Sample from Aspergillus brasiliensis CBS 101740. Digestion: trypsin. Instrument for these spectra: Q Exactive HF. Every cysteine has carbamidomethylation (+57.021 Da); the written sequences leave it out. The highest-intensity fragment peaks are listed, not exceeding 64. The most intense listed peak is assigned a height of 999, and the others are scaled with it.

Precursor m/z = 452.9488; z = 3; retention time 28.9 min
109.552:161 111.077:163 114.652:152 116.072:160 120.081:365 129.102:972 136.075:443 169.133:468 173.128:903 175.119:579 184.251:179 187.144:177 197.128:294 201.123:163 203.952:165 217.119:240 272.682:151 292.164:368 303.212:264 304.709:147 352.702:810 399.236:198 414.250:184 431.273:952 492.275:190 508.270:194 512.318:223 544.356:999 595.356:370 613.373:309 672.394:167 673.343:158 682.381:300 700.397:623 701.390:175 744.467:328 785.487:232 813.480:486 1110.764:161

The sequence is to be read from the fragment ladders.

The precursor at m/z 452.9488 with charge 3+ has a neutral mass of 1355.825 Da.

From the C-terminus, the y series, with water plus one proton (19.018) as its origin:
y1 175.119: +156.101 = R
y2 303.212: +128.093 = K
y3 431.273: +128.061 = Q
y4 544.356: +113.083 = L/I
y6 744.467: +200.111 = a gap that may be L/I + S, or T + V (this step gives no order)
Difference between MH+ and the last y ion: 612.36 = unidentified residues

The b ions, taken from the N-terminus, build up from a proton (1.007):
b? 399.236: +398.229 = unidentified residues
b? 512.318: +113.082 = L/I
b? 613.373: +101.055 = T
b? 700.397: +87.024 = S
b? 813.480: +113.083 = L/I

What the steps support is [398.229]LTSLLQKR; they leave the rest open. L stands for leucine or isoleucine, which have the same mass.

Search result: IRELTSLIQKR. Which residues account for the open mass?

398.229 = IRE (calculated 398.228)
Calculated mass 1355.825 Da; observed 1355.825 Da.

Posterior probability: 99%
Fragment matches: 173.128 int SL-CO, 175.119 y1, 201.123 int SL, 272.682 y4(2+), 303.212 y2, 399.236 b3, 414.250 y3-NH3, 431.273 y3, 512.318 b4, 544.356 y4, 595.356 b5-H2O, 613.373 b5, 682.381 b6-H2O, 700.397 b6, 744.467 y6, 785.487 a7, 813.480 b7